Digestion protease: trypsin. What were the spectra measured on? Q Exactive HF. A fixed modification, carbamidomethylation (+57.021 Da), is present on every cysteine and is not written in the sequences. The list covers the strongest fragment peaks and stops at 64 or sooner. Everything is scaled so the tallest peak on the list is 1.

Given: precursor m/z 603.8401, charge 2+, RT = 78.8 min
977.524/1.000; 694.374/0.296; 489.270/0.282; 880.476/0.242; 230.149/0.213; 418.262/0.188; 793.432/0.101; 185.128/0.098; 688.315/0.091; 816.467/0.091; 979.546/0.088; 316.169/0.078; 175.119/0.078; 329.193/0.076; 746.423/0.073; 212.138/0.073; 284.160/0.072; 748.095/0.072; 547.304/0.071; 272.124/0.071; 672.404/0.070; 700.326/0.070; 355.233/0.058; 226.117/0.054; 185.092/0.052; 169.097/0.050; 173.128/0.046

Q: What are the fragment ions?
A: 418.262: y4, 547.304: y5 +E, 694.374: y6 +F, 793.432: y7 +V, 880.476: y8 +S, 977.524: y9 +P, 489.270: y9++, 230.149: b2 +TK, 212.138: b2-H2O, 185.092: internal-PS, 284.160: internal-PSV

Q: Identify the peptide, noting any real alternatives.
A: {"TKPSVFETGIK": "99%"}

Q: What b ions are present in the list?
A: b2.

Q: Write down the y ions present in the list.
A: y4, y5, y6, y7, y8 and y9.